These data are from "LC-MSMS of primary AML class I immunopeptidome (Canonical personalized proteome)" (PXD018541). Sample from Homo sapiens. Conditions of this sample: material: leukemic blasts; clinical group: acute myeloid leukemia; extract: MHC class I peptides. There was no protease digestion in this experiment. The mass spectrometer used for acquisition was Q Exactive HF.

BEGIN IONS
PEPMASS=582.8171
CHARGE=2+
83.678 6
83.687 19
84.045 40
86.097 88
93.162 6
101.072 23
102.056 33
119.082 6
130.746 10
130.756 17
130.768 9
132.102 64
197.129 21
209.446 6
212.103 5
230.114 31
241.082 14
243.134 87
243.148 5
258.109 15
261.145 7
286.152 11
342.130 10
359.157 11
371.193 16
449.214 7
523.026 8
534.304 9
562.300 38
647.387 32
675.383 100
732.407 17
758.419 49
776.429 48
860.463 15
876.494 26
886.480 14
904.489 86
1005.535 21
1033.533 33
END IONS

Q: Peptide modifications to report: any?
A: No, nothing to report.

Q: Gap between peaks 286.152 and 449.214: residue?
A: A gap of 163.062 fits tyrosine (Y), residue mass 163.063.

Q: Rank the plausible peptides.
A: ERYLLTQEL
ID confidence: near certain

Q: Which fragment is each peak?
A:
| m/z | ion |
|---|---|
| 84.045 | immonium E-H2O |
| 86.097 | immonium L/I |
| 101.072 | immonium Q |
| 102.056 | a1 |
| 132.102 | y1 |
| 212.103 | int TQ-H2O |
| 230.114 | int TQ |
| 243.134 | y2-H2O |
| 258.109 | int QE |
| 261.145 | y2 |
| 286.152 | b2 |
| 359.157 | int TQE |
| 371.193 | y3-H2O |
| 449.214 | b3 |
| 534.304 | a4 |
| 562.300 | b4 |
| 647.387 | a5 |
| 675.383 | b5 |
| 758.419 | b6-H2O |
| 776.429 | b6 |
| 876.494 | a7 |
| 886.480 | b7-H2O |
| 904.489 | b7 |
| 1005.535 | a8 |
| 1033.533 | b8 |

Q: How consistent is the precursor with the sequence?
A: Calculated m/z: 582.8166; error: +0.9 ppm.

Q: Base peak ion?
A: The ion b5 gives the peak at m/z 675.383; it corresponds to the first 5 residues (ERYLL), charge 1+.